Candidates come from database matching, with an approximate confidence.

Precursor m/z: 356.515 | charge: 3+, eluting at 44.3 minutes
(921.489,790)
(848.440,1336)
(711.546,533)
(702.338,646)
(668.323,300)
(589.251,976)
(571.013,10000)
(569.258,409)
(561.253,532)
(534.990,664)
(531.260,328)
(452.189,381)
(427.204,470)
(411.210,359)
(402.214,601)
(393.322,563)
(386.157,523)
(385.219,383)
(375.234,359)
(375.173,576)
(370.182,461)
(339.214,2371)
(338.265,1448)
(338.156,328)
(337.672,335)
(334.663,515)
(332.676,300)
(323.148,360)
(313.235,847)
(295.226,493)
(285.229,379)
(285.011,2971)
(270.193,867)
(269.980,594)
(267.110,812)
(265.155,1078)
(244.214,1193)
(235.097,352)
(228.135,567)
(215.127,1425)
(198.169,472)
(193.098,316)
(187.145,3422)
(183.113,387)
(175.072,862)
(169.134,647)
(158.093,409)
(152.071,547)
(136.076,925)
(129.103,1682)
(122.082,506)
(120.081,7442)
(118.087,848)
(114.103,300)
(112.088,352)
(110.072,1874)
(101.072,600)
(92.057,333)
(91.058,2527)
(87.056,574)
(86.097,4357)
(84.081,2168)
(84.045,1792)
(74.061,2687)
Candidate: TLNAHEHFV
Confidence: near certain
Modifications: none | Cleavages seen: 7 of 8 | Protein: Platelet-activating factor acetylhydrolase IB subunit beta (PAFAH1B1, P43034) | Residues whose order the peaks leave open: T1-L2
Fragment matches:
(921.489,790) "?"
(848.440,1336) "?"
(711.546,533) "?"
(702.338,646) "?"
(668.323,300) "y5"
(589.251,976) "?"
(571.013,10000) "?"
(569.258,409) "?"
(561.253,532) "?"
(534.990,664) "?"
(531.260,328) "y4"
(452.189,381) "internal NAHE"
(427.204,470) "y7++"
(411.210,359) "?"
(402.214,601) "y3"
(393.322,563) "?"
(386.157,523) "?"
(385.219,383) "?"
(375.234,359) "?"
(375.173,576) "?"
(370.182,461) "y6++"
(339.214,2371) "?"
(338.265,1448) "?"
(338.156,328) "?"
(337.672,335) "?"
(334.663,515) "y5++"
(332.676,300) "?"
(323.148,360) "internal NAH"
(313.235,847) "?"
(295.226,493) "?"
(285.229,379) "?"
(285.011,2971) "?"
(270.193,867) "?"
(269.980,594) "?"
(267.110,812) "?"
(265.155,1078) "y2"
(244.214,1193) "?"
(235.097,352) "?"
(228.135,567) "?"
(215.127,1425) "?"
(198.169,472) "?"
(193.098,316) "?"
(187.145,3422) "a2"
(183.113,387) "?"
(175.072,862) "?"
(169.134,647) "?"
(158.093,409) "?"
(152.071,547) "?"
(136.076,925) "?"
(129.103,1682) "?"
(122.082,506) "?"
(120.081,7442) "immonium F"
(118.087,848) "y1"
(114.103,300) "?"
(112.088,352) "?"
(110.072,1874) "immonium H"
(101.072,600) "?"
(92.057,333) "?"
(91.058,2527) "?"
(87.056,574) "immonium N"
(86.097,4357) "immonium L/I"
(84.081,2168) "?"
(84.045,1792) "immonium E-H2O"
(74.061,2687) "a1"

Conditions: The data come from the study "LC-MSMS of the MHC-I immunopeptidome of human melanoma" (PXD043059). The biological source of the sample is Homo sapiens. Conditions of this sample: extract: MHC class I immunoprecipitated peptides. No enzymatic digestion preceded the measurement of these peptides. MS/MS acquired on orbitrap.